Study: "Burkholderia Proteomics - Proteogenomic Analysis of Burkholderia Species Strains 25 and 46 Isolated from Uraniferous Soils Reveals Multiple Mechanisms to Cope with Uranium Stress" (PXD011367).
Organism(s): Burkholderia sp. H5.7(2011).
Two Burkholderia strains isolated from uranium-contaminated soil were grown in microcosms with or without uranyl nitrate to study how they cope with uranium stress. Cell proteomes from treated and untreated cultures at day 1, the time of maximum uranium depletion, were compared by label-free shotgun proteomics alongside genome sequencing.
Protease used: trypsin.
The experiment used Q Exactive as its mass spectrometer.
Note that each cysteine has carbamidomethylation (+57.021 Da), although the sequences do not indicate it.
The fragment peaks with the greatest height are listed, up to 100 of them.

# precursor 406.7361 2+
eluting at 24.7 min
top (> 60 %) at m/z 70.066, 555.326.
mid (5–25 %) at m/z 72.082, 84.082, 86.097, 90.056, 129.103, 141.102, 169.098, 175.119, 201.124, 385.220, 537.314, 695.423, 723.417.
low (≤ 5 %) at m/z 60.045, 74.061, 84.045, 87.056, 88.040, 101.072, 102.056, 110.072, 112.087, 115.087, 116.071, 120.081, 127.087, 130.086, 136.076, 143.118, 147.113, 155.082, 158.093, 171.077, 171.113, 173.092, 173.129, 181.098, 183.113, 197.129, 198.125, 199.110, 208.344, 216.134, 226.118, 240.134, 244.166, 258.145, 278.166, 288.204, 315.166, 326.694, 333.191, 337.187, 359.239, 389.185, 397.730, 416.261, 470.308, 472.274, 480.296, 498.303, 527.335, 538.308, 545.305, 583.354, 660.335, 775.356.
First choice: RVEIGPAA (0.99)
Mods: none
Molecular formula: C35H61N11O11
Mass error: +3.0 ppm
Explained intensity: 73%
Bonds covered: 5 of 7
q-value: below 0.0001
Neutral mass: 811.458 Da
Residues whose order the peaks leave open: R1-E3
Assignments: imm(P) = 70.066 | imm(V) = 72.082 | imm(E-H2O) = 84.045 | imm(L/I) = 86.097 | y_1+ = 90.056 | imm(E) = 102.056 | imm(R-NH3) = 112.087 | int. GP-CO = 127.087 | int. PA-CO = 141.102 | int. IG-CO = 143.118 | int. GP = 155.082 | int. PA = 169.098 | int. IG = 171.113 | int. GPA = 226.118 | y_3-H2O+ = 240.134 | y_3+ = 258.145 | b_5++ = 278.166 | y_4+ = 315.166 | b_6++ = 326.694 | b_3+ = 385.220 | precursor-H2O++ = 397.730 | a_4+ = 470.308 | b_4-H2O+ = 480.296 | b_4+ = 498.303 | a_5+ = 527.335 | b_5-H2O+ = 537.314 | b_5+ = 555.326 | a_7+ = 695.423 | b_7+ = 723.417
Further peaks fit a co-eluting peptide: DLSKDDEGALR [z=3] - y_1+ = 175.119 | y_2+ = 288.204 | y_3+ = 359.239 | y_4+ = 416.261 | y_5+ = 545.305 | y_6+ = 660.335 | y_7+ = 775.356